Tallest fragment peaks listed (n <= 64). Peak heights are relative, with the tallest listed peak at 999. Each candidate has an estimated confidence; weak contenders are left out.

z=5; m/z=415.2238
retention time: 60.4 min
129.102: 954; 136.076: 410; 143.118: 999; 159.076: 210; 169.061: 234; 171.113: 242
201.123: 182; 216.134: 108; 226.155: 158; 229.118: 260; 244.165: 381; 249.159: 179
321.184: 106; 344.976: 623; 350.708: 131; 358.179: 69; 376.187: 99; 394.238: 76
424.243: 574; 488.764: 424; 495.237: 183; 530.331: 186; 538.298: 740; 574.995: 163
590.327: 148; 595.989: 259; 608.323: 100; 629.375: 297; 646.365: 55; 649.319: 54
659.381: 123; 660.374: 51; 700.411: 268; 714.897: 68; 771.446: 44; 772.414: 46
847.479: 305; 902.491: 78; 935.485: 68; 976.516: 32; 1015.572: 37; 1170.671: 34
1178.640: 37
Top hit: TGQPM(ox)IHIYLDKETGKPK (0.99)
Mods: oxidation on M5; Chemical formula: C92H150N24O28S; Explained intensity: 36%; Cleavages seen: 12 of 17; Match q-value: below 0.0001; Organism: Homo sapiens; Measured neutral mass: 2071.083 Da
Fragment annotation:
129.102  y1-H2O
136.076  imm(Y)
159.076  b2
226.155  y2-H2O
244.165  y2
321.184  y6-H2O^2
358.179  internal PM(ox)I
394.238  y7^2
495.237  internal PM(ox)IH
530.331  y5
595.989  y15^3
608.323  internal PM(ox)IHI
646.365  y11^2
659.381  y6
714.897  y12^2
771.446  y13^2
902.491  y8
1015.572  y9
1178.640  y10

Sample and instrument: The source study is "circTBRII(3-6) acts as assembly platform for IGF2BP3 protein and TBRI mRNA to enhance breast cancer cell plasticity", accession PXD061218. The material is from Homo sapiens. Sample conditions: strain: MDA-MB-231; material: cell lysate; extract: RNA pull-down with biotinylated antisense probe, on-bead tryptic digest. Proteolysis was carried out with trypsin. Instrument used: Orbitrap Exploris 480. Fragmentation used: HCD.